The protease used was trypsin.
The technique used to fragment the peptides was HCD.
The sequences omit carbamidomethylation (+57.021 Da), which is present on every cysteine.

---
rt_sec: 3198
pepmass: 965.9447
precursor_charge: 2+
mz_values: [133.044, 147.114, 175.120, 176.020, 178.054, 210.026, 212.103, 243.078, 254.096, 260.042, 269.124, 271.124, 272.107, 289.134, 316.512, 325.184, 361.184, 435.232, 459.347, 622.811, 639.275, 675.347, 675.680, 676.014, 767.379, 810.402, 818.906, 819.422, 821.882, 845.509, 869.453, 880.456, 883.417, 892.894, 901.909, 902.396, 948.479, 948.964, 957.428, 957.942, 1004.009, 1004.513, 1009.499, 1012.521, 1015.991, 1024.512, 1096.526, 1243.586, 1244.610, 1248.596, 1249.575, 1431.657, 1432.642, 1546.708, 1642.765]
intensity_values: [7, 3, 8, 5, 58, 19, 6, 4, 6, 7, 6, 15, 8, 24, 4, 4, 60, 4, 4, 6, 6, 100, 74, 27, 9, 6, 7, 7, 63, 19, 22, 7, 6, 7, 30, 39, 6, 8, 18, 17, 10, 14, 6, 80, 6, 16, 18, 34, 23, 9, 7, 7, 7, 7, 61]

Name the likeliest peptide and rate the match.
KCPNGMFSEIKYDGER
Match probability: 99%

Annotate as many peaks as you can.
{"133.044": "C(cam) immonium", "175.120": "y1", "269.124": "int. PNG", "271.124": "b2-H2O", "272.107": "b2-NH3", "289.134": "b2", "361.184": "y3", "639.275": "y5", "767.379": "y6", "821.882": "y14 2+", "880.456": "y7", "892.894": "y15-H2O 2+", "901.909": "y15 2+", "957.428": "prec-NH3 2+", "1009.499": "y8", "1096.526": "y9", "1243.586": "y10", "1431.657": "y12", "1642.765": "y14"}

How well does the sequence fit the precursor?
Theoretical m/z 965.9429; mass error +1.8 ppm.

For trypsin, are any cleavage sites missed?
Yes; the enzyme missed 2, after K1 and K11.

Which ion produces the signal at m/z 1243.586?
The signal at m/z 1243.586 corresponds to y10, namely the last 10 residues (FSEIKYDGER), charge 1+.